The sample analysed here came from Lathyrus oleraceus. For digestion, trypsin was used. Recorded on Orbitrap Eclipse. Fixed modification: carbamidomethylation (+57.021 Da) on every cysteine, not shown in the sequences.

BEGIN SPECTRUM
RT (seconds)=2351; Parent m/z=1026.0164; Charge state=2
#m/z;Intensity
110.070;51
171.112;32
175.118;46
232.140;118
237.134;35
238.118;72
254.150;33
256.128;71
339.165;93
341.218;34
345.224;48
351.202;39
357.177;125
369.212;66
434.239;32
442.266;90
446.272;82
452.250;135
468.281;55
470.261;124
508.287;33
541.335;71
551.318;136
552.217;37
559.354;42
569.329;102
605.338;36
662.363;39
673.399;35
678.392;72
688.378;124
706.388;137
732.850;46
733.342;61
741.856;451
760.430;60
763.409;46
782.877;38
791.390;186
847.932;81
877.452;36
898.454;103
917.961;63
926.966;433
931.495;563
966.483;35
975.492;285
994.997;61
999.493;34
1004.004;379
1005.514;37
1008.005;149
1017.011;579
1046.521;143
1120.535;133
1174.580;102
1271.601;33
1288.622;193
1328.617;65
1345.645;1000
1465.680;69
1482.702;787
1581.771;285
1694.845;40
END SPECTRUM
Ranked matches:
- TPGTIVHGNQDGNSNLTIGR - 70%
- TPGTLVHGNQDGNSNLTIGR - 30%
Mass alone cannot separate the I and L versions.
Neutral mass: 2050.018 Da
Annotated peaks, assuming the first: imm(H) (110.070) | a2 (171.112) | y1 (175.118) | y2 (232.140) | internal VH (237.134) | b3-H2O (238.118) | b3 (256.128) | b4-H2O (339.165) | y3 (345.224) | b4 (357.177) | internal PGTI (369.212) | a5 (442.266) | y4 (446.272) | b5-H2O (452.250) | internal PGTIV (468.281) | b5 (470.261) | a6 (541.335) | b6-H2O (551.318) | y5 (559.354) | b6 (569.329) | internal PGTIVH (605.338) | y6 (673.399) | a7 (678.392) | b7-H2O (688.378) | b7 (706.388) | y14-H2O^2 (732.850) | y14-NH3^2 (733.342) | y14^2 (741.856) | y7 (760.430) | b8 (763.409) | y15-NH3^2 (782.877) | y15^2 (791.390) | y16^2 (847.932) | b9 (877.452) | y17^2 (898.454) | y18-H2O^2 (917.961) | y18^2 (926.966) | y9 (931.495) | y19-H2O^2 (966.483) | y19^2 (975.492) | b10 (1005.514) | precursor-H2O^2 (1017.011) | y10 (1046.521) | b11 (1120.535) | y11 (1174.580) | y12-NH3 (1271.601) | y12 (1288.622) | y13-NH3 (1328.617) | y13 (1345.645) | y14-NH3 (1465.680) | y14 (1482.702) | y15 (1581.771) | y16 (1694.845)